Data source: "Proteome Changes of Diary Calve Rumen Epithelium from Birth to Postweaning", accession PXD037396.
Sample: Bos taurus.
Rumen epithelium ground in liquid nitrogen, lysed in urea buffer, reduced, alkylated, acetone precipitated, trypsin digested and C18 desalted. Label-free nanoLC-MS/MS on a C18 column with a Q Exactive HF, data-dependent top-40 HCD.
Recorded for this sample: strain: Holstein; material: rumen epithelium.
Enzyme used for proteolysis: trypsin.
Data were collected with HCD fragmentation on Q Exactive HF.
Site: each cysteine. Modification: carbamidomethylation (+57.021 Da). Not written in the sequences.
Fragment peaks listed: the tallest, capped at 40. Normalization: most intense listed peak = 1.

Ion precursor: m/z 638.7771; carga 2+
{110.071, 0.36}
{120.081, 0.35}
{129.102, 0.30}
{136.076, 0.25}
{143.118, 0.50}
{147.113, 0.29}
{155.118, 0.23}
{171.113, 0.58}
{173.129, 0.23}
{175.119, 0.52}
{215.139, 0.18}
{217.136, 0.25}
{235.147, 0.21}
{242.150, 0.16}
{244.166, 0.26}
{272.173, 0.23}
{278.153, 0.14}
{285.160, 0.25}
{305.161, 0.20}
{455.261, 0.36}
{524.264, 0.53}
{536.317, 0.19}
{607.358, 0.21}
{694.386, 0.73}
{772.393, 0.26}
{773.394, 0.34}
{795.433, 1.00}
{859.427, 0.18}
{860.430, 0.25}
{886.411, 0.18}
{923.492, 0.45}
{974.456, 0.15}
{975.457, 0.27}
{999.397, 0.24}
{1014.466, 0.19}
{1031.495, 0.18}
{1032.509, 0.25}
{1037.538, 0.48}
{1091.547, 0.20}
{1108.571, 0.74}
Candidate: FDDAVVQSDMK + a sodium ion in place of a proton (+21.982 Da) (site open) - 30%
Labelled peaks:
{110.071, 0.36} "none"
{120.081, 0.35} "Imm-F"
{129.102, 0.30} "y1-H2O"
{136.076, 0.25} "none"
{143.118, 0.50} "none"
{147.113, 0.29} "y1"
{155.118, 0.23} "none"
{171.113, 0.58} "none"
{173.129, 0.23} "none"
{175.119, 0.52} "none"
{215.139, 0.18} "none"
{217.136, 0.25} "none"
{235.147, 0.21} "none"
{242.150, 0.16} "none"
{244.166, 0.26} "none"
{272.173, 0.23} "none"
{278.153, 0.14} "y2"
{285.160, 0.25} "none"
{305.161, 0.20} "none"
{455.261, 0.36} "none"
{524.264, 0.53} "none"
{536.317, 0.19} "none"
{607.358, 0.21} "none"
{694.386, 0.73} "none"
{772.393, 0.26} "none"
{773.394, 0.34} "none"
{795.433, 1.00} "none"
{859.427, 0.18} "none"
{860.430, 0.25} "none"
{886.411, 0.18} "none"
{923.492, 0.45} "none"
{974.456, 0.15} "none"
{975.457, 0.27} "none"
{999.397, 0.24} "b9"
{1014.466, 0.19} "y9"
{1031.495, 0.18} "none"
{1032.509, 0.25} "none"
{1037.538, 0.48} "none"
{1091.547, 0.20} "none"
{1108.571, 0.74} "none"